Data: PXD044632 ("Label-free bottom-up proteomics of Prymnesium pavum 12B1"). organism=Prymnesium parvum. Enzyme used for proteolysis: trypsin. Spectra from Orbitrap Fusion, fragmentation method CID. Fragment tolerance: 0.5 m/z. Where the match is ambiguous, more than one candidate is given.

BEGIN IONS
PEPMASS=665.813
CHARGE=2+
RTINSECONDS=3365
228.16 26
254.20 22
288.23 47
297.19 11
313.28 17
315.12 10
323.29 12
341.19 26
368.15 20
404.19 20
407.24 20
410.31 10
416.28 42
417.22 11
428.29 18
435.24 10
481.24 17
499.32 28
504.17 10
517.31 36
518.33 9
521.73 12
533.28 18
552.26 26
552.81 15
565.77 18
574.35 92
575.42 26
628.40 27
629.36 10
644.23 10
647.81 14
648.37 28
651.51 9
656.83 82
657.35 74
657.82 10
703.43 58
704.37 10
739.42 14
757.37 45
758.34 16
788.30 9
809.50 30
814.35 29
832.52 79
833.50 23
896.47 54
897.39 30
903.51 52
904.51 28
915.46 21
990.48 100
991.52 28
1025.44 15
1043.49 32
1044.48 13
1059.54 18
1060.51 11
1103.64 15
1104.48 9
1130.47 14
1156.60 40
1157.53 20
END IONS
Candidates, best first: {"VTAYSFEETQR": "confident"}
Elemental formula: C58H87N15O21
Calculated mass: 1329.6201 Da
Bond coverage: 7 of 10
Source protein: Small ribosomal subunit protein mS29 (AB1Y20_012110, A0AB34IPZ9)
Residues: 404-414
Taxon: Prymnesium parvum
Explained peaks: 254.20: b3-H2O+; 404.19: y3+; 407.24: a4+; 435.24: b4+; 533.28: y4+; 651.51: b6-H2O+; 656.83: precursor-H2O++; 809.50: y6+; 896.47: y7+; 897.39: y7+ isotope; 1059.54: y8+; 1060.51: y8+ isotope; 1130.47: y9+; 1156.60: b10+; 1157.53: b10+ isotope